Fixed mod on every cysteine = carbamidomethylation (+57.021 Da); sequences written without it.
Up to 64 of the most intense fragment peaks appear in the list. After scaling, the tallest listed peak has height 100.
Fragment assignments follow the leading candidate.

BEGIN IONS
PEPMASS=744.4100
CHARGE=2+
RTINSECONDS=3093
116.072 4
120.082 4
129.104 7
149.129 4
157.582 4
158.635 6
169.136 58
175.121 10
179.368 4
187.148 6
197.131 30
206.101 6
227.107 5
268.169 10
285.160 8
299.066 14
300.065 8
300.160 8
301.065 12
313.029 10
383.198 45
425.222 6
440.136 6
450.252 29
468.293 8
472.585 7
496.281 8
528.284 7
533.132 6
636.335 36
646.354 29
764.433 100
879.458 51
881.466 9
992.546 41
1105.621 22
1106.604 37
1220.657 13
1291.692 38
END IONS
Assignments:
mz,ion
175.121,y1+ +R
450.252,y4+ +GAF
636.335,y5+ +W
764.433,y6+ +K
879.458,y7+ +D
992.546,y8+ +L
1105.621,y9+ +L
1220.657,y10+ +D
1291.692,y11+ +A
646.354,y11++
197.131,b2+ +PV
268.169,b3+ +A
383.198,b4+ +D
496.281,b5+ +L
169.136,a2+
300.160,ADL internal
120.082,imm. F
Candidates:
  PVADLLDKWGAFR, probability 0.99
Molecular formula: C70H106N18O18
Calculated monoisotopic mass: 1486.7932 Da
Precursor mass error: +8.2 ppm
Intensity explained: 74%
Backbone bonds with an ion: 9 of 12
Precursor neutral mass: 1486.805 Da
Order taken from the database: P1-V2, G10-F12

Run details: The sample was taken from Homo sapiens. Fragmented by HCD.